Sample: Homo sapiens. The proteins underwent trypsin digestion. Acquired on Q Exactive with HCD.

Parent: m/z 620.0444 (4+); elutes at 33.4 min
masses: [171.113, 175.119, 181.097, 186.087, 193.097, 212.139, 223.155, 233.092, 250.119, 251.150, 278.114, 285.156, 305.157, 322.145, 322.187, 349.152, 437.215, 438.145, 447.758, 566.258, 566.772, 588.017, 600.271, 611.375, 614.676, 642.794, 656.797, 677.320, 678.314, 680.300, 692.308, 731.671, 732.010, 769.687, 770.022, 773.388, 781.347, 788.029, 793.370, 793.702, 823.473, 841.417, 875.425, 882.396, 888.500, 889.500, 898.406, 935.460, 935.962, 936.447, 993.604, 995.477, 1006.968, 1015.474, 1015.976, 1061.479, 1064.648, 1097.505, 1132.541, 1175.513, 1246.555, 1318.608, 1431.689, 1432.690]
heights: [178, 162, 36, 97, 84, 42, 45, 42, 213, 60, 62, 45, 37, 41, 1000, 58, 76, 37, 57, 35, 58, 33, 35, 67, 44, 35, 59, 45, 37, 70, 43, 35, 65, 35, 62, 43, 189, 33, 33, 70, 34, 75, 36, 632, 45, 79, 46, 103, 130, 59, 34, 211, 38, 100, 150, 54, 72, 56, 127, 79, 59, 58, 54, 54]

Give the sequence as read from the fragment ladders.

The uncharged mass of the precursor at m/z 620.0444 (4+) is 2476.148 Da.

Series: y; read from: C-terminus; start: water plus a proton (19.018):
y1 175.119: +156.101 = R
y2 322.187: +147.068 = F
y3 437.215: +115.028 = D
y4 566.258: +129.043 = E
y5 680.300: +114.042 = N
y6 781.347: +101.047 = T
y7 882.396: +101.049 = T
y8 995.477: +113.081 = L/I
y9 1132.541: +137.064 = H
y10 1318.608: +186.067 = E(+57.02)
y11 1431.689: +113.081 = L/I
MH+ - last y ion: 1045.47 = residues left unassigned

b-ion ladder, read starting at the N-terminus, from a single proton (1.007):
b2 171.113: +170.106 = a gap consistent with A + V, or G + L/I
b3 285.156: +114.043 = N

Between the cleavages of b 285.156 and y 1431.689, by the precursor mass: 761.32 = residues left unassigned

Sequence with mass gaps: <170.106>N<761.32>LE[Carbamidomethyl]HLTTNEDFR. L = Leu or Ile.

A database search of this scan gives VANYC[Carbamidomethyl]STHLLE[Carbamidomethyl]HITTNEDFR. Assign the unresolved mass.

VA weighs 170.106, for the gap of 170.106.
YC[Carbamidomethyl]STHL weighs 761.317, for the gap of 761.32.
Its calculated mass is 2476.144 Da, and the precursor gives 2476.148.

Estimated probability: 85%
Peak annotations: 171.113: b2, 175.119: y1, 186.087: AN internal, 223.155: HL-CO internal, 250.119: NY-CO internal, 251.150: HL internal, 278.114: NY internal, 285.156: b3, 305.157: y2-NH3, 322.187: y2, 349.152: ANY internal, 437.215: y3, 438.145: NYC[Carbamidomethyl] internal, 566.258: y4, 566.772: y9²⁺, 677.320: y16³⁺, 680.300: y5, 731.671: y17³⁺, 732.010: y17³⁺ iso1, 769.687: y18³⁺, 770.022: y18³⁺ iso1, 781.347: y6, 793.370: y19³⁺, 793.702: y19³⁺ iso1, 841.417: y13²⁺, 882.396: y7, 935.460: y15²⁺, 935.962: y15²⁺ iso1, 995.477: y8, 1006.968: y16-NH3²⁺, 1015.474: y16²⁺, 1015.976: y16²⁺ iso1, 1132.541: y9, 1318.608: y10, 1431.689: y11, 1432.690: y11 iso1